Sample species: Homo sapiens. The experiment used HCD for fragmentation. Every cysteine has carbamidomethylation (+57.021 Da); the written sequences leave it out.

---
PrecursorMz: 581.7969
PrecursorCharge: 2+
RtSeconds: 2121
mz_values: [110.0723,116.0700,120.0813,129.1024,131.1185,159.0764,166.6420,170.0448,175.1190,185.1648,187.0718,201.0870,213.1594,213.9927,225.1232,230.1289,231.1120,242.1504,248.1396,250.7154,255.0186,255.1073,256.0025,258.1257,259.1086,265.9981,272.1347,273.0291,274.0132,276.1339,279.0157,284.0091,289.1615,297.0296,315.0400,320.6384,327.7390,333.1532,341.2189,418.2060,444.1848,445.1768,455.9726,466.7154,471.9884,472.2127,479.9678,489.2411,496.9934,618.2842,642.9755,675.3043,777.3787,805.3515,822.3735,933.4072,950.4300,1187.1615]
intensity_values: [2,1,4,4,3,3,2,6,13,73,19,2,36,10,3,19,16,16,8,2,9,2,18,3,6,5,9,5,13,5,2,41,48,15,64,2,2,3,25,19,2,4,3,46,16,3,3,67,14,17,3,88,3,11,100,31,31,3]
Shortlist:
- VLQFGEAENR | firm, 99%
Chemical formula: C50H79N15O17
Theoretical neutral mass: 1161.5778 Da
Precursor error: +1.2 ppm
Share of listed intensity explained: 69%
Bond coverage: 8 of 9
Protein's organism: Homo sapiens
Peak identities: 175.12: y1, 289.16: y2, 418.21: y3, 489.24: y4, 618.28: y5, 675.30: y6, 822.37: y7, 950.43: y8, 213.16: b2, 341.22: b3, 272.13: y2-NH3, 472.21: y4-NH3, 805.35: y7-NH3, 933.41: y8-NH3, 466.72: y8-H2O^2+, 185.16: a2, 159.08: int GE-CO, 187.07: int GE, 201.09: int EA, 242.15: int LQ, 248.14: int QF-CO, 276.13: int QF, 333.15: int QFG, 120.08: immonium F